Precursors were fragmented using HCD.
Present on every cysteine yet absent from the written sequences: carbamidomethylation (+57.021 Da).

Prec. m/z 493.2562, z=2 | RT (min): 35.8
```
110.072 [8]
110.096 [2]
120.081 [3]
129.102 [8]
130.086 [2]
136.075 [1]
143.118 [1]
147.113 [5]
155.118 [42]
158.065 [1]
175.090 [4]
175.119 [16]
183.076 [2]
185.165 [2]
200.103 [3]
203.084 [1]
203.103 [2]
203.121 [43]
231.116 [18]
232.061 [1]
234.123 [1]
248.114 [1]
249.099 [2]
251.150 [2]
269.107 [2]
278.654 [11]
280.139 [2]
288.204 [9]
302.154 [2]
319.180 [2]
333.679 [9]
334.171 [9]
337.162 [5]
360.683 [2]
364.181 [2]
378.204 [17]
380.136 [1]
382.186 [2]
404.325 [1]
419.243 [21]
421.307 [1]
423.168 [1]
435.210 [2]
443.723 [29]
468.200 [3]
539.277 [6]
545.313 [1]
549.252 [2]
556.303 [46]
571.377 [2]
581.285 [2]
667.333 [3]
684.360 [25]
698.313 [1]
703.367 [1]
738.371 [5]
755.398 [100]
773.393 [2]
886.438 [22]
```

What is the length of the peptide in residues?
Peptide length = 8 residues.

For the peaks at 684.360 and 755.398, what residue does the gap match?
For a gap of 71.038, the match is alanine (A), with residue mass 71.037.

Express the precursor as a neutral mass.
First m/z − 1.00728, then × 2: 984.498 Da.

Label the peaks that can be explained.
imm H (110.072); internal-MA-CO (175.090); y1 (175.119); internal-AQ (200.103); internal-MA (203.084); a2 (203.121); b2 (231.116); internal-HM (269.107); y4++ (278.654); y2 (288.204); b3 (302.154); y5-NH3++ (334.171); internal-AQH (337.162); y6++ (378.204); y3 (419.243); y7-NH3++ (435.210); y7++ (443.723); internal-MAQH (468.200); y4-NH3 (539.277); y4 (556.303); y5-NH3 (667.333); y5 (684.360); b6 (698.313); y6-NH3 (738.371); y6 (755.398); y7 (886.438)

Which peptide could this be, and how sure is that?
* VMAQHMIR: 0.99

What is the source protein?
Large proline-rich protein BAG6 (BAG6, P46379), residues 167 to 174.

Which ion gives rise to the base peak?
For m/z 755.398, the assignment is y6: the last 6 residues (AQHMIR), charge 1+.